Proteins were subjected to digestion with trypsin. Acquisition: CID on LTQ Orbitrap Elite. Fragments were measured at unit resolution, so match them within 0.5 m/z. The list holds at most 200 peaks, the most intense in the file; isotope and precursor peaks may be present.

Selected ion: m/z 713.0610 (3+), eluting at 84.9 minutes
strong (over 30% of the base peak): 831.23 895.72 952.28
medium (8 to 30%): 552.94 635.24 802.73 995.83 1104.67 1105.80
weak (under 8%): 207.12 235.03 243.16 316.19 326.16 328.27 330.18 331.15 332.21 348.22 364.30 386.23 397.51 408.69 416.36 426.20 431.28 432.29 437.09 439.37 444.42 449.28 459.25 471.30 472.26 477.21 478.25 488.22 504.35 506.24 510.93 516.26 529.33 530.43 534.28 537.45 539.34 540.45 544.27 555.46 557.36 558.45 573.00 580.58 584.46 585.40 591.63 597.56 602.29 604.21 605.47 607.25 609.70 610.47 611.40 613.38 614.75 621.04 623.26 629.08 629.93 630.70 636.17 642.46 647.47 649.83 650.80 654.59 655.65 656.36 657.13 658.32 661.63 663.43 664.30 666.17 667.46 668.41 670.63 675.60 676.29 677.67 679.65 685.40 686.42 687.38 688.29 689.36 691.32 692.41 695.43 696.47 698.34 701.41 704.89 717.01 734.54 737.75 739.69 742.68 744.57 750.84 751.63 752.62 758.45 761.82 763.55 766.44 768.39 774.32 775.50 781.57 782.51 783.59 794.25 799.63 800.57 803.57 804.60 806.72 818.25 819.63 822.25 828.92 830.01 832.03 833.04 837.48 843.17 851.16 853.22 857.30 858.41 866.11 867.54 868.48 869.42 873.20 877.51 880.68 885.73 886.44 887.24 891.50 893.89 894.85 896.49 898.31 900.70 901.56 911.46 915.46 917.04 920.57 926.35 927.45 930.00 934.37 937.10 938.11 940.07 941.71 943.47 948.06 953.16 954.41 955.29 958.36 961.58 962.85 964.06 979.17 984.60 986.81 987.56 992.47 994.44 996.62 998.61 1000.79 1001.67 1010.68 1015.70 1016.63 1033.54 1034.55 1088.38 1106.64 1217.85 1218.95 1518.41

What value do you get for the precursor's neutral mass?
2136.161 Da. Working: subtract the proton mass 1.00728 from the m/z, then multiply by 3.

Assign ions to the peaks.
330.18: b3-H2O
477.21: b4
478.25: b4 iso1
552.94: y9(2+)
609.70: y10(2+)
635.24: y17(3+)
774.32: y13(2+)
802.73: y14(2+)
831.23: y15(2+)
886.44: y16-H2O(2+)
895.72: y16(2+)
952.28: y17(2+)
995.83: y18(2+)
1104.67: y9
1105.80: y9 iso1

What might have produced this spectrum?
{"FSLEGGDTLIPLLDHLLQR": "confident"}

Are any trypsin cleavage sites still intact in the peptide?
No site was missed.

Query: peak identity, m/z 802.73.
The ion y14(2+) gives the peak at m/z 802.73; it corresponds to the last 14 residues (GDTLIPLLDHLLQR), charge 2+.

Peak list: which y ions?
y9, y10, y13, y14, y15, y16, y17 and y18.